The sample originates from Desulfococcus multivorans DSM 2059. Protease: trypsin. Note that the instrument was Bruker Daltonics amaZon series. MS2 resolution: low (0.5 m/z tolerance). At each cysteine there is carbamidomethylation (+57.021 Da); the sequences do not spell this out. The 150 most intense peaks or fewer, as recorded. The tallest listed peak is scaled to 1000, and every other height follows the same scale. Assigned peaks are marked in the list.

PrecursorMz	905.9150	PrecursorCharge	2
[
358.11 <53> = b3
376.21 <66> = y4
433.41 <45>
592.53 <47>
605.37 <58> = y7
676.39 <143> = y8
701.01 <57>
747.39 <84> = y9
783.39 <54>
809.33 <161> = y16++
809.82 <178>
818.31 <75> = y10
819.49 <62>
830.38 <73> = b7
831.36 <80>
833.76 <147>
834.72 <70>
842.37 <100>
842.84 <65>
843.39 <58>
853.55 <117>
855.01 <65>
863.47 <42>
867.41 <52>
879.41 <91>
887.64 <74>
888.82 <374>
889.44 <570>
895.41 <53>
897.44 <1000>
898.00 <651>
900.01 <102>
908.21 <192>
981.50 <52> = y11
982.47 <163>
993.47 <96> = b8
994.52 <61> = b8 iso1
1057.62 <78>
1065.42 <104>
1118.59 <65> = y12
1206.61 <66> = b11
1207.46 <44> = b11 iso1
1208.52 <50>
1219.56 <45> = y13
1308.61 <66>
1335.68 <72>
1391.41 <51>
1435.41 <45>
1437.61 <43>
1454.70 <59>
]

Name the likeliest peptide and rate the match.
- GHYFSTHYAAAGATGATK, 99%

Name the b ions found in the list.
b3, b7, b8 and b11.